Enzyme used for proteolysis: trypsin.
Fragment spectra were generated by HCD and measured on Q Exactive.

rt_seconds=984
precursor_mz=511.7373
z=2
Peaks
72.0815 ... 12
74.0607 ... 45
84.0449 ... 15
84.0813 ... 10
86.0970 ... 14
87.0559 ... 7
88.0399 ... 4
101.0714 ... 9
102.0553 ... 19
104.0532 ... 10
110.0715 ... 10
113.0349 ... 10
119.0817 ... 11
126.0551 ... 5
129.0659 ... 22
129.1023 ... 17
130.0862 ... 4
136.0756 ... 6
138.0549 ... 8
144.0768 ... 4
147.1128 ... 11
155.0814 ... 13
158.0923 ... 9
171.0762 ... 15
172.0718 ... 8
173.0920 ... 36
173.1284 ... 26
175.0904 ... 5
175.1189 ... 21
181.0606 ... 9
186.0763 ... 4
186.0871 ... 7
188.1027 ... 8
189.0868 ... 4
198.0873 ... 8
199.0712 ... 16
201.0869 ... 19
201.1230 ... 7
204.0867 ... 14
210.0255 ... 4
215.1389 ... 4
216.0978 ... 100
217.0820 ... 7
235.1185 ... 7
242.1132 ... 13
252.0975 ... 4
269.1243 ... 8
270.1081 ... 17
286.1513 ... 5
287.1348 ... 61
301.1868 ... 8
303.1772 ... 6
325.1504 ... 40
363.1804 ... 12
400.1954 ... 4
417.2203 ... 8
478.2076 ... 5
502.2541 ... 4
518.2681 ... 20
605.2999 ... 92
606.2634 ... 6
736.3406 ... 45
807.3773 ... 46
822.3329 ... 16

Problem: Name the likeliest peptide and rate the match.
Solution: TNAMSTNQR
Conf.: very strong, 99%

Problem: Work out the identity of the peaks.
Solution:
  74.0607 a1
  84.0449 Q-NH3 immonium
  87.0559 N immonium
  101.0714 Q immonium
  104.0532 M immonium
  158.0923 y1-NH3
  171.0762 ST-H2O internal
  175.1189 y1
  186.0871 NA internal
  188.1027 a2
  189.0868 ST internal
  198.0873 b2-H2O
  199.0712 b2-NH3
  216.0978 b2
  269.1243 b3-H2O
  270.1081 b3-NH3
  286.1513 y2-NH3
  287.1348 b3
  303.1772 y2
  400.1954 y3-NH3
  417.2203 y3
  518.2681 y4
  605.2999 y5
  736.3406 y6
  807.3773 y7

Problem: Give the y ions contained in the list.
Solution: y1, y2, y3, y4, y5, y6 and y7.

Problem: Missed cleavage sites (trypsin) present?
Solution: Zero missed sites.

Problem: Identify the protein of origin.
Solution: Uncharacterized protein (PLOB_00022186, A0ABN8NPY2), residues 48 to 56.